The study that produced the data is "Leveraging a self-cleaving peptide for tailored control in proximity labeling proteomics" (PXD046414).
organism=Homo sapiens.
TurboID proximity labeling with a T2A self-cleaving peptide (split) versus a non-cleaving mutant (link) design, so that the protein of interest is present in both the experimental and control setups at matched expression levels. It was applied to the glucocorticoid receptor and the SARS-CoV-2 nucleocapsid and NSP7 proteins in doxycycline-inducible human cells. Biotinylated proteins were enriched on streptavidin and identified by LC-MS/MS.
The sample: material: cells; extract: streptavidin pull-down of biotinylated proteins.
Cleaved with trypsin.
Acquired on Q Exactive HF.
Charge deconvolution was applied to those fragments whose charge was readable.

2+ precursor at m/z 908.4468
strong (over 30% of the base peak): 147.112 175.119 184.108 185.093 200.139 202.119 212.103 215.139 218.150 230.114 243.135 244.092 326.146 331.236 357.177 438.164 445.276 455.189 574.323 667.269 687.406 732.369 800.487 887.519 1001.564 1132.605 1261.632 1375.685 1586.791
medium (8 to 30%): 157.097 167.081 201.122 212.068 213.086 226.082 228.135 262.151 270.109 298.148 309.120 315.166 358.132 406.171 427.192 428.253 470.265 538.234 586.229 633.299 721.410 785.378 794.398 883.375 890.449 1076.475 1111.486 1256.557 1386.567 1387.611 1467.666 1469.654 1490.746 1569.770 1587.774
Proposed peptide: QTPNNEMNSLLENIAK - 99%
Protein: Mediator of RNA polymerase II transcription subunit 12 (MED12, Q93074); Taxon: Homo sapiens; Observed mass: 1814.879 Da; Stretches of unproven order: Q1-T2, P3-N4
Fragment annotation:
147.112 y1
200.139 y2-H2O
201.122 y2-NH3
202.119 a2
212.103 b2-H2O
213.086 b2-NH3
215.139 internal LE-CO
218.150 y2
226.082 internal NE-H2O
228.135 internal NI
230.114 b2
243.135 internal LE
244.092 internal NE
315.166 internal NSL
326.146 internal PNN
331.236 y3
357.177 internal LEN
427.192 internal TPNN
428.253 y4-NH3
445.276 y4
455.189 internal PNNE
470.265 internal LLEN
538.234 b5-NH3
574.323 y5
586.229 internal PNNEM
667.269 b6-NH3
687.406 y6
785.378 y14-NH3 2+
800.487 y7
887.519 y8
1001.564 y9
1111.486 b10-H2O
1132.605 y10
1261.632 y11
1375.685 y12
1467.666 b13-H2O
1569.770 y14-NH3
1586.791 y14